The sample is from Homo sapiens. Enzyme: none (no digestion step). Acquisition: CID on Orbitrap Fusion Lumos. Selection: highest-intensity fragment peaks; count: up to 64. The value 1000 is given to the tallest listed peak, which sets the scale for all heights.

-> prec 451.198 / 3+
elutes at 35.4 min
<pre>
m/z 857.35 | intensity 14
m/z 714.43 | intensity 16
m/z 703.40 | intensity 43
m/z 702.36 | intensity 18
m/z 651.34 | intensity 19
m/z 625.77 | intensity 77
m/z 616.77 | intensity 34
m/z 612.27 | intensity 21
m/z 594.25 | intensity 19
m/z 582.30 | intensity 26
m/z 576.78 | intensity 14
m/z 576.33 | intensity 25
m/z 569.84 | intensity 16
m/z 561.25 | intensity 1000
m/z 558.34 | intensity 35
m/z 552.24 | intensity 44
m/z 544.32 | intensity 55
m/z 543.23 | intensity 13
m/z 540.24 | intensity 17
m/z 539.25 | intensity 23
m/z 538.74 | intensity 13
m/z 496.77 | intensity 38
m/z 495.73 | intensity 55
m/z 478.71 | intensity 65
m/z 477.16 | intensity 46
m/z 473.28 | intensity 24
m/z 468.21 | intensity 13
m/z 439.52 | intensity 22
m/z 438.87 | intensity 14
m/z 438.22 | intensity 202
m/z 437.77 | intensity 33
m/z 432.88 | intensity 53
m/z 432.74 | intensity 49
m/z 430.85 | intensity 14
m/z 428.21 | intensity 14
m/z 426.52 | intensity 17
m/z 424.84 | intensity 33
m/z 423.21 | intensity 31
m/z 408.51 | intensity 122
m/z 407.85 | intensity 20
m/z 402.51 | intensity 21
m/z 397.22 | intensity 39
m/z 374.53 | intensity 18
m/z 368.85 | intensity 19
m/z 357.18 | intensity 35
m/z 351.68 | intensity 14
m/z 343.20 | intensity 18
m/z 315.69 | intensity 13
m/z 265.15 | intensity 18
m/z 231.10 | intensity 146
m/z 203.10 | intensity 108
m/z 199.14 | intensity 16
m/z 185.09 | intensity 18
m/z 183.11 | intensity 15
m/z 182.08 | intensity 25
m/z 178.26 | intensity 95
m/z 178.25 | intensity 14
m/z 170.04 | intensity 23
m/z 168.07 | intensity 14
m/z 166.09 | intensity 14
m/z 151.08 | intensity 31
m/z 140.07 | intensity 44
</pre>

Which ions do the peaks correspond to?
y1 +F: 166.09
y2 +V: 265.15
y5 +EEK: 651.34
y7++ +SH: 438.22
y8++ +D: 495.73
y9++ +M: 561.25
y10++ +E: 625.77
b2 +TE: 231.10
b4 +MD: 477.16
y9-H2O++: 552.24
y10-H2O++: 616.77
a2: 203.10

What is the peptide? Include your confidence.
TEMDSHEEKVF (prob. 0.99)